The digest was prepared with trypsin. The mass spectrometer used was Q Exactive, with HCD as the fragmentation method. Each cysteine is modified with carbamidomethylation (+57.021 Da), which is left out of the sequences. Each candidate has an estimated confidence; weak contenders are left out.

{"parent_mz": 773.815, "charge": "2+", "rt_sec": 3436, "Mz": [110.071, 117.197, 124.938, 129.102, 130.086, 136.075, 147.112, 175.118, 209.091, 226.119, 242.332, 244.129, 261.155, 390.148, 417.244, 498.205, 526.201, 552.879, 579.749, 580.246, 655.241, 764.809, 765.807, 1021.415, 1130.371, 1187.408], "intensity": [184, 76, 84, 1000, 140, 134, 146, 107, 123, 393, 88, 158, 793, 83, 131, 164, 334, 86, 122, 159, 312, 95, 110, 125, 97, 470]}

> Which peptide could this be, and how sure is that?
(-17.03)-QNYHEDCEAGVNK
Probability correct: 99%

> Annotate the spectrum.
{"immonium H": 110.071, "y1-H2O": 129.102, "y1-NH3": 130.086, "immonium Y": 136.075, "y1": 147.112, "y2-NH3": 244.129, "y2": 261.155, "y4": 417.244, "a4": 498.205, "b4": 526.201, "y10++": 579.749, "y10++ 13C": 580.246, "b5": 655.241, "precursor-H2O++": 764.809, "y9": 1021.415, "b9": 1130.371, "b10": 1187.408}

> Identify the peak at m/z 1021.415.
m/z 1021.415, ion y9, the last 9 residues (EDCEAGVNK), charge 1+.

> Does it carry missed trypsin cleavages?
Zero.